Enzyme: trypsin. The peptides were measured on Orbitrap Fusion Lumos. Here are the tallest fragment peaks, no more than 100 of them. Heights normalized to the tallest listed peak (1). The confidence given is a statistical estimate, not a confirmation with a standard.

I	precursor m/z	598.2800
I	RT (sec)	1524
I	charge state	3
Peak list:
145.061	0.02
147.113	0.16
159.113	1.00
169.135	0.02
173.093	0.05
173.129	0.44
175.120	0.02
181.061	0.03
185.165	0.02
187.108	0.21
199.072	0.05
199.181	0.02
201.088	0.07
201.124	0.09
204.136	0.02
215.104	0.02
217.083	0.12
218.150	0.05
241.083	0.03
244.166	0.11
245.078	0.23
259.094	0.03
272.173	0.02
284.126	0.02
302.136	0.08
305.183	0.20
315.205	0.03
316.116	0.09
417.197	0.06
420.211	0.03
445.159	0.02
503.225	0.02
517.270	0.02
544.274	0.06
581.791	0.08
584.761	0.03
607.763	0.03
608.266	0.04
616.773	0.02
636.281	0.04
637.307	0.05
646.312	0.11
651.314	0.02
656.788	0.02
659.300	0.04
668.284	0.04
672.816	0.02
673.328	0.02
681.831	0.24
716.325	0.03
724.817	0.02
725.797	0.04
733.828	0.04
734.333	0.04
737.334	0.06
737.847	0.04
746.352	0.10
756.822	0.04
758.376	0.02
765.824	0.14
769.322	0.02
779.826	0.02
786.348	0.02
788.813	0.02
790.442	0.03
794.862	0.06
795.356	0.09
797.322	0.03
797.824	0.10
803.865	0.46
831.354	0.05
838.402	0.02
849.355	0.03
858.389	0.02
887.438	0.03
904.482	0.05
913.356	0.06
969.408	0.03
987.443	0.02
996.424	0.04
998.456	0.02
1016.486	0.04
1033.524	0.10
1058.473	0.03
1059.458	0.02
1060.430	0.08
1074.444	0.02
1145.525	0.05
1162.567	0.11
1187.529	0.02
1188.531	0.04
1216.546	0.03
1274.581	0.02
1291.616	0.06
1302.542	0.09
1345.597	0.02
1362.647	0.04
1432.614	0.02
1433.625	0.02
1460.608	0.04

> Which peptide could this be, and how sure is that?
SVDEAEEENTRLN[Deamidated]ASK, probability 98%

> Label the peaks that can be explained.
a2 = 159.113, y14(2+) = 803.865, y12(2+) = 681.831, int(DE) = 245.078, b2 = 187.108, y3 = 305.183, y1 = 147.113, int(DE-CO) = 217.083, y11(2+) = 646.312, y10 = 1162.567, y9 = 1033.524, y13(2+) = 746.352, y14-NH3(2+) = 795.356, int(DEA) = 316.116, y10(2+) = 581.791, b3 = 302.136, int(EA) = 201.088, y11 = 1291.616, y14-H2O(2+) = 794.862, y8 = 904.482, y11-H2O(2+) = 637.307, int(EA-CO) = 173.093, y12 = 1362.647, y13-NH3(2+) = 737.847, y7 = 790.442, y4 = 420.211, int(EE-H2O) = 241.083, int(EE) = 259.094, y9(2+) = 517.270, y11-NH3 = 1274.581, int(VD) = 215.104, int(DEAE) = 445.159, b3-H2O = 284.126, y12-H2O(2+) = 672.816

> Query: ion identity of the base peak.
The ion at m/z 159.113 is a2, corresponding to the first 2 residues (SV), charge 1+, minus CO.

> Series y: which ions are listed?
y1, y3, y4, y7, y8, y9, y10, y11, y12, y13 and y14.

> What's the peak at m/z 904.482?
m/z 904.482 is assigned as y8, that is, the last 8 residues (NTRLNASK), charge 1+.